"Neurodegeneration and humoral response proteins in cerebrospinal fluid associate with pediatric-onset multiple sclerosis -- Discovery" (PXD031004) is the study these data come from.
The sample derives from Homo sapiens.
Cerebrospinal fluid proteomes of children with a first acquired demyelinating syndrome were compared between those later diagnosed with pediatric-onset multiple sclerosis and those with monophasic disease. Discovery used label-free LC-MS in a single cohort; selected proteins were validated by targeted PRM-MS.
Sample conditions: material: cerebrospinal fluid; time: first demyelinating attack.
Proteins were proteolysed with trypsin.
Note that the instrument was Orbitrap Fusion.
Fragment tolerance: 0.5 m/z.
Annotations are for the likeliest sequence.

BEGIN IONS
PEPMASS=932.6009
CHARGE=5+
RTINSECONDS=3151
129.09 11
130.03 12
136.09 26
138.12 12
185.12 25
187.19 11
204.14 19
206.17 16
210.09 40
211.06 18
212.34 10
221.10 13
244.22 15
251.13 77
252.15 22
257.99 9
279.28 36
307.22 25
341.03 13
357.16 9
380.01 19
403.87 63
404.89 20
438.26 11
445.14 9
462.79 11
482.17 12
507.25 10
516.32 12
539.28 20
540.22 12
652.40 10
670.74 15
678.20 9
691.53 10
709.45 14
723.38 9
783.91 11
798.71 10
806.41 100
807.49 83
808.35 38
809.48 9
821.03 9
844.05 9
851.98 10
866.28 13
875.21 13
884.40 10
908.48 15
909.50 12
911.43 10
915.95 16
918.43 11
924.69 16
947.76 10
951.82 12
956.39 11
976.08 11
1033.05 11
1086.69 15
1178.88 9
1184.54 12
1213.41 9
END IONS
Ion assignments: 136.09 (immonium Y) | 251.13 (a2) | 279.28 (b2) | 307.22 (y2) | 403.87 (y7++) | 438.26 (y3) | 539.28 (y4) | 652.40 (y5) | 709.45 (y6) | 806.41 (y7)
Match: MFTTAPDQVDKEDEDFQESNKMHSMNGFMYGNQPGLTMC[Carbamidomethyl]K (confidence 0.90)
Modifications: carbamidomethylation on C39; Precursor error: +1.2 ppm; Bond coverage: 7 of 39; Species: Homo sapiens; Residues whose order the peaks leave open: M1-F2, T3-Q33, C39-K40